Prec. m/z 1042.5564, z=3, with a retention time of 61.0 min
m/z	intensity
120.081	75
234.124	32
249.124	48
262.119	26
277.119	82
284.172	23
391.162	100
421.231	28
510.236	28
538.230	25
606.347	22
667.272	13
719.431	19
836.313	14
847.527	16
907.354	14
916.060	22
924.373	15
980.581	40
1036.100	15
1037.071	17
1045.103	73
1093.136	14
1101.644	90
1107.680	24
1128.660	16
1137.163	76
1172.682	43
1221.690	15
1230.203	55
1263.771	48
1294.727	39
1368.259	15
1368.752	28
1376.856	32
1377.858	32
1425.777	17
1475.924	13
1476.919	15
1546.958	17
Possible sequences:
1. FENFEDAALEENGLAVIGVFLKLGKHHK (very strong)
Modified residues: none; Theoretical neutral mass: 3124.6346 Da; Matched intensity: 96%; Cleavages seen: 20 of 27; Measured neutral mass: 3124.647 Da
Peak annotations: 284.172: y(2); 421.231: y(3); 606.347: y(5); 719.431: y(6); 847.527: y(7); 1107.680: y(9); 1263.771: y(11); 1376.856: y(12); 1475.924: y(13); 1546.958: y(14); 916.060: y(17)²⁺; 980.581: y(18)²⁺; 1045.103: y(19)²⁺; 1101.644: y(20)²⁺; 1137.163: y(21)²⁺; 1172.682: y(22)²⁺; 1230.203: y(23)²⁺; 1294.727: y(24)²⁺; 1368.259: y(25)²⁺; 277.119: b(2); 391.162: b(3); 538.230: b(4); 667.272: b(5); 924.373: b(8); 1036.100: y(19)-H2O²⁺; 1093.136: y(20)-NH3²⁺; 1221.690: y(23)-NH3²⁺; 836.313: b(7)-NH3; 907.354: b(8)-NH3; 249.124: a(2); 510.236: a(4); 234.124: internal NF-CO; 262.119: internal NF; 120.081: F immonium; 1368.752: y(25)²⁺ isotope; 1377.858: y(12) isotope; 1476.919: y(13) isotope

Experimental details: The sample comes from Homo sapiens. The digestion used trypsin. Fragmentation: HCD.